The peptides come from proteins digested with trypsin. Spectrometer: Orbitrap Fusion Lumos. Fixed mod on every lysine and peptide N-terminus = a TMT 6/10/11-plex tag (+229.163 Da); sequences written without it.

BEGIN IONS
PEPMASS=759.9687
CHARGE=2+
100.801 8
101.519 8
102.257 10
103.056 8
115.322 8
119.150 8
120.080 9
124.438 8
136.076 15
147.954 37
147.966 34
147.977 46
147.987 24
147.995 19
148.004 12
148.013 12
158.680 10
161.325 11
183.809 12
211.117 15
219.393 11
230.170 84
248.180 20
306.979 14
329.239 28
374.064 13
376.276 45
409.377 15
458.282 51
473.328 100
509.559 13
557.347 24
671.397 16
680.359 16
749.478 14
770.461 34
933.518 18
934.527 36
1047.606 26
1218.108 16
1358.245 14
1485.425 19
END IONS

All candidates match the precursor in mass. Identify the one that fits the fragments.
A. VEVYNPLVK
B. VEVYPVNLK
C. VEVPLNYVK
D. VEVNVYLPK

The answer is D, VEVNVYLPK.

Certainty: confident, 99%
Identified fragments: 473.328 = y2, 230.170 = whole tag, 458.282 = b2, 376.276 = y1, 770.461 = b5, 329.239 = b1, 557.347 = b3, 933.518 = b6, 671.397 = b4, 136.076 = Imm-Y, 749.478 = y4